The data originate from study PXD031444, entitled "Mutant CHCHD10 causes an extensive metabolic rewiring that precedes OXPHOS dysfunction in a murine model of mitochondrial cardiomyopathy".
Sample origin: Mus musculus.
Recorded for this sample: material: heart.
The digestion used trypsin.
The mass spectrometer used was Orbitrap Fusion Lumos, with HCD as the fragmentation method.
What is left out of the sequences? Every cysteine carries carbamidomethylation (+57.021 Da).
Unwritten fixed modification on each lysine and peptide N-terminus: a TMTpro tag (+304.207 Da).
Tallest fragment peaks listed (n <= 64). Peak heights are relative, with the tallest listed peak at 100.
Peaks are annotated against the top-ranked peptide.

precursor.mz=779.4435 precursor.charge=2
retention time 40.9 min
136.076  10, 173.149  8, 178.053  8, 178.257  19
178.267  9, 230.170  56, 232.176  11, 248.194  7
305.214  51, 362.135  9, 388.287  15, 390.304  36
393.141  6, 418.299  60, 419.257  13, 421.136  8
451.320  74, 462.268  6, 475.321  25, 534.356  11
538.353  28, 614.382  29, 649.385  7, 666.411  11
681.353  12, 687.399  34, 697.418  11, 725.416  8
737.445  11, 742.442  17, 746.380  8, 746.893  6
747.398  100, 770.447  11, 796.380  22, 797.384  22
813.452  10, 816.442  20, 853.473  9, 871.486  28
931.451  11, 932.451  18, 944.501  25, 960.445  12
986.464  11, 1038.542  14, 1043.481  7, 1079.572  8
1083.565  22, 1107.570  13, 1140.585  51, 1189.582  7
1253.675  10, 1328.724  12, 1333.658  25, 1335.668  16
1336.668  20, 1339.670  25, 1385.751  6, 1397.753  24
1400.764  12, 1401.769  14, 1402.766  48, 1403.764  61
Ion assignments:
451.320 → y1 +K
614.382 → y2 +Y
742.442 → y3 +Q
871.486 → y4 +E
1083.565 → y6 +PN[Deamidated]
1140.585 → y7 +G
418.299 → b1 +L
475.321 → b2 +G
687.399 → b4 +PN[Deamidated]
816.442 → b5 +E
944.501 → b6 +Q
1107.570 → b7 +Y
725.416 → y3-NH3
853.473 → y4-H2O
390.304 → a1
1079.572 → a7
136.076 → immonium Y
305.214 → intact tag
Proposed peptide: LGPN[Deamidated]EQYK (0.99)
Modified residues: deamidation on N4 | Elemental formula: C58[13C]14H114N12[15N]4O21 | Calculated monoisotopic mass: 1556.8696 Da | Precursor error: +1.9 ppm | Explained intensity: 39% | Cleavages seen: 6 of 7 | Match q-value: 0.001 | Source protein: Cytochrome c oxidase subunit NDUFA4 (Ndufa4, Q62425) | Position in protein: 57-64 | Species: Mus musculus | Order not shown by the fragments: P3-N4